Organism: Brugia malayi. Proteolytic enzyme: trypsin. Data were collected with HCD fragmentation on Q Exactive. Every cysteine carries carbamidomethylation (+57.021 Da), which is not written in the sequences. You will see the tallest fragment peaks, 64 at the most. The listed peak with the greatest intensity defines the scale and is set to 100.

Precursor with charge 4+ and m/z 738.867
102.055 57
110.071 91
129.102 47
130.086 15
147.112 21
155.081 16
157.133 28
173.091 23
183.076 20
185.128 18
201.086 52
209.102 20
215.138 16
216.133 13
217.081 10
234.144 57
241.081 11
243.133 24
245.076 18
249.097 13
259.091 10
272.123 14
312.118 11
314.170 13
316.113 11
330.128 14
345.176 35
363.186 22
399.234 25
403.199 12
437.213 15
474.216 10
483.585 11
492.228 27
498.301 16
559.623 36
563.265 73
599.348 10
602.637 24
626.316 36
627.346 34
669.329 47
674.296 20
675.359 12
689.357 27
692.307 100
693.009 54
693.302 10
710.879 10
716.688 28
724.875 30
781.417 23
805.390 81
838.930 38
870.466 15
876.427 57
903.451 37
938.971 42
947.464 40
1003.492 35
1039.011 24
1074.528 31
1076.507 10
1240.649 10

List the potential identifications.
RLEVEKDELQHALDEAEAALEAEESK
ID confidence: 99%

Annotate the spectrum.
147.112 [y1 +K]; 234.144 [y2 +S]; 363.186 [y3 +E]; 492.228 [y4 +E]; 563.265 [y5 +A]; 692.307 [y6 +E]; 805.390 [y7 +L]; 403.199 [y7++]; 876.427 [y8 +A]; 947.464 [y9 +A]; 1076.507 [y10 +E]; 399.234 [b3 +RLE]; 498.301 [b4 +V]; 627.346 [b5 +E]; 870.466 [b7 +KD]; 1240.649 [b10 +ELQ]; 689.357 [b11++ +H]; 724.875 [b12++ +A]; 483.585 [b12+++]; 781.417 [b13++ +L]; 838.930 [b14++ +D]; 559.623 [b14+++]; 903.451 [b15++ +E]; 602.637 [b15+++]; 938.971 [b16++ +A]; 626.316 [b16+++]; 1003.492 [b17++ +E]; 669.329 [b17+++]; 1039.011 [b18++ +A]; 693.009 [b18+++]; 1074.528 [b19++ +A]; 716.688 [b19+++]; 129.102 [y1-H2O]; 130.086 [y1-NH3]; 216.133 [y2-H2O]; 345.176 [y3-H2O]; 173.091 [y3-H2O++]; 474.216 [y4-H2O]; 674.296 [y6-H2O]; 599.348 [a5]; 157.133 [int. AL-CO]; 183.076 [int. EA-H2O]; 185.128 [int. AL]; 201.086 [int. EA]; 209.102 [int. HA]; 215.138 [int. LE-CO]; 217.081 [int. ES]; 241.081 [int. EE-H2O]; 243.133 [int. LE]; 245.076 [int. DE]; 259.091 [int. EE]; 272.123 [int. AEA]; 312.118 [int. EAE-H2O]; 314.170 [int. ALE]; 316.113 [int. DEA]; 330.128 [int. EAE]; 437.213 [int. HALD]; 102.055 [imm(E)]; 110.071 [imm(H)]

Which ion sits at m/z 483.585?
That peak, m/z 483.585, is b12+++: the first 12 residues (RLEVEKDELQHA), charge 3+.

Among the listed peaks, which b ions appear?
b3, b4, b5, b7, b10, b11, b12, b13, b14, b15, b16, b17, b18 and b19.

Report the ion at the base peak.
m/z 692.307 is labelled y6, which refers to the last 6 residues (EAEESK), charge 1+.